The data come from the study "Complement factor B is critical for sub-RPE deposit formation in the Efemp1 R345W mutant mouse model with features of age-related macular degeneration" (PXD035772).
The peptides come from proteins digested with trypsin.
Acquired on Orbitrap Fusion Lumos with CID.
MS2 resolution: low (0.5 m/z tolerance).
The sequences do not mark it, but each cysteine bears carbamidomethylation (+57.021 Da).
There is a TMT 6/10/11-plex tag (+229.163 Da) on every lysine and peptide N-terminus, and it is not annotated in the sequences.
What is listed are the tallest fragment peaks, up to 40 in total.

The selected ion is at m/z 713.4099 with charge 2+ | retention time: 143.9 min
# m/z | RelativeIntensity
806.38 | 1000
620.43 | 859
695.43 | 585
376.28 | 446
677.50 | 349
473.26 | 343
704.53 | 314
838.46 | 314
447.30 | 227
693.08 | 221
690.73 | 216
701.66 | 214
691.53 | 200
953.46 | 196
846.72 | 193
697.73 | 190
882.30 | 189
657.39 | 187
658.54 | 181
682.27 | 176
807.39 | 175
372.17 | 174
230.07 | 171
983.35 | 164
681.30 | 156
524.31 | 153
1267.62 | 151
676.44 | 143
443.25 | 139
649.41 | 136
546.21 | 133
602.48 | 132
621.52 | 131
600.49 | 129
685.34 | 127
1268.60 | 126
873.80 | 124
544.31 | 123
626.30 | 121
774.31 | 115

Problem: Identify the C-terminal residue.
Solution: K, lysine.

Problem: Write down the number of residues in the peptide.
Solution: 9 amino acid residues.

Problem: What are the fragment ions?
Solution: {"376.28": "y1 +K", "473.26": "y2 +P", "620.43": "y3 +F", "882.30": "y5 +FD", "372.17": "b2 +AA", "443.25": "b3 +A", "544.31": "b4 +T", "806.38": "b6 +FD", "953.46": "b7 +F", "704.53": "prec-H2O^2", "621.52": "y3 13C", "807.39": "b6 13C"}

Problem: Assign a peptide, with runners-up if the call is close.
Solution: AAATFDFPK (almost certain, 99%)

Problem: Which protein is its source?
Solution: Deoxyribonuclease-1-like 1 (Dnase1l1, Q9D7J6), residues 258 to 266.